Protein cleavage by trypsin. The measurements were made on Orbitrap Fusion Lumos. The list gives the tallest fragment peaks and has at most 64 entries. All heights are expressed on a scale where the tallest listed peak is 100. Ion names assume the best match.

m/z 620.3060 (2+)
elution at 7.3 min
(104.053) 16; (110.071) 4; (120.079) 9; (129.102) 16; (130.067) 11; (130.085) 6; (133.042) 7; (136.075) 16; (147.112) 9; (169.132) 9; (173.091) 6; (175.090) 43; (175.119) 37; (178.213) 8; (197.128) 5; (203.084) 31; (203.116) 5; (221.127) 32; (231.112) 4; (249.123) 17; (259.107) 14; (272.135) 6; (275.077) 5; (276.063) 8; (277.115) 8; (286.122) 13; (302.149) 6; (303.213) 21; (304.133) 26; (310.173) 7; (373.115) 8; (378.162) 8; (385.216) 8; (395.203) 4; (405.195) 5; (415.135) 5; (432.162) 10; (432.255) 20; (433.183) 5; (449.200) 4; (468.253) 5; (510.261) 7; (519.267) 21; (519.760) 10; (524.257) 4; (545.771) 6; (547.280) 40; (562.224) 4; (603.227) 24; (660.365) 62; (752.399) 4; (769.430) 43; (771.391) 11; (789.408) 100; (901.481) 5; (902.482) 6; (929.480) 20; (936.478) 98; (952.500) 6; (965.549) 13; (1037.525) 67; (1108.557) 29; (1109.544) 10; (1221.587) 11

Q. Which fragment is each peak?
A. 175.119: y(1), 303.213: y(2), 432.255: y(3), 547.280: y(4), 660.365: y(5), 789.408: y(6), 395.203: y(6)²⁺, 936.478: y(7), 1037.525: y(8), 519.267: y(8)²⁺, 1108.557: y(9), 203.084: b(2), 304.133: b(3), 771.391: y(6)-H2O, 510.261: y(8)-H2O²⁺, 286.122: b(3)-H2O, 562.224: b(5)-H2O, 175.090: a(2), 173.091: int(AT), 221.127: int(TF-CO), 231.112: int(TF-H2O), 249.123: int(TF), 259.107: int(FE-H2O), 277.115: int(FE), 378.162: int(TFE), 449.200: int(ATFE), 104.053: imm M, 120.079: imm F

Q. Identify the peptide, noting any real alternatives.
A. MATFEIDEKR (99%)

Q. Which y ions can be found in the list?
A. y1, y2, y3, y4, y5, y6, y7, y8 and y9.

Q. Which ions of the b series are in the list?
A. b2 and b3.

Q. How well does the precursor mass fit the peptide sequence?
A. Theoretical m/z 620.3055; mass error +0.7 ppm.

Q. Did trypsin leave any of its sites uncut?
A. It contains 1, located after K9.